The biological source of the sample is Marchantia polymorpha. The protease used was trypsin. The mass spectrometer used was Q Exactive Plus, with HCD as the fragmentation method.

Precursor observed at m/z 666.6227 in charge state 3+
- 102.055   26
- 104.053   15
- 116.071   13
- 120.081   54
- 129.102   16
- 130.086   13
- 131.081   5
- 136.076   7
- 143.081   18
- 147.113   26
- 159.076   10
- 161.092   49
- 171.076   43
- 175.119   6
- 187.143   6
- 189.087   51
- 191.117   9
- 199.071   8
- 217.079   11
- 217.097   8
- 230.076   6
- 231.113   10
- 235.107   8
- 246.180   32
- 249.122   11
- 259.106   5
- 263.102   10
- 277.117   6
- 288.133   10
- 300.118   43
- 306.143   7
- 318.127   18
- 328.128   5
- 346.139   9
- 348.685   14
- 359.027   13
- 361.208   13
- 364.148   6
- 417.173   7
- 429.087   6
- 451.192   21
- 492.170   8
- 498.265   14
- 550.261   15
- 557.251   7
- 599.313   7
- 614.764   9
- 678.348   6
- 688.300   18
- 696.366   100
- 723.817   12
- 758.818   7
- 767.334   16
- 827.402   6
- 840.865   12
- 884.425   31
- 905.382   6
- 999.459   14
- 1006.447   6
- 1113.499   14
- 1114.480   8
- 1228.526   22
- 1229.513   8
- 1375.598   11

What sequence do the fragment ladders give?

The neutral mass calculated from the precursor m/z 666.6227 and charge 3+ is 1996.846 Da.

Start at 19.018 (water plus a proton) and follow the y series from the C-terminus:
y1 147.113: +128.095 = K
y2 246.180: +99.067 = V
y3 361.208: +115.028 = D
y4 498.265: +137.057 = H
y5 599.313: +101.048 = T
y6 696.366: +97.053 = P
y7 827.402: +131.036 = M
y8 884.425: +57.023 = G
y9 999.459: +115.034 = D
y10 1113.499: +114.040 = N
y11 1228.526: +115.027 = D
y12 1375.598: +147.072 = F
MH+ - last y ion: 622.26 = an unread stretch

b ions: N-terminus first, starting mass one proton (1.007):
b2 189.087: +188.080 = a gap that may be G + M, or S + T (this step gives no order)
b3 318.127: +129.040 = E

From b 318.127, y 1375.598 and the neutral mass: 305.14 = an unread stretch

So far the sequence reads [188.080]E[305.14]FDNDGMPTHDVK, with masses in place of the unread parts.

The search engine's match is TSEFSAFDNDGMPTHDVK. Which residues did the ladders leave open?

The gap of 188.080 is TS, calculated 188.080.
The gap of 305.14 is FSA, calculated 305.138.
The whole peptide comes to 1996.847 Da, against 1996.846 measured.

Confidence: 99%
Ion assignments: {"y6": 696.366, "imm F": 120.081, "b2": 189.087, "a2": 161.092, "b2-H2O": 171.076, "b3-H2O": 300.118, "y2": 246.180, "y8": 884.425, "imm E": 102.055, "y1": 147.113, "y11": 1228.526, "int. PTHD": 451.192, "b3": 318.127, "y12²⁺": 688.300, "y1-H2O": 129.102, "y14²⁺": 767.334, "int. PTHDV": 550.261, "imm M": 104.053, "y6²⁺": 348.685, "y4": 498.265, "y10": 1113.499, "y9": 999.459, "y3": 361.208, "y1-NH3": 130.086, "y13²⁺": 723.817, "y15²⁺": 840.865, "int. SE": 217.079, "y12": 1375.598, "int. EF-CO": 249.122, "int. FSA-H2O": 288.133, "int. FD": 263.102, "int. SA": 159.076, "int. SEF-H2O": 346.139, "y11²⁺": 614.764, "int. SE-H2O": 199.071, "int. FS-H2O": 217.097, "int. FDND": 492.170, "int. FS": 235.107, "int. FSA": 306.143, "y10²⁺": 557.251, "y5": 599.313, "y14-NH3²⁺": 758.818, "int. EF": 277.117, "y7": 827.402, "int. DN": 230.076, "int. SEF": 364.148, "y16²⁺": 905.382, "y6-H2O": 678.348, "int. EF-H2O": 259.106, "int. SA-CO": 131.081}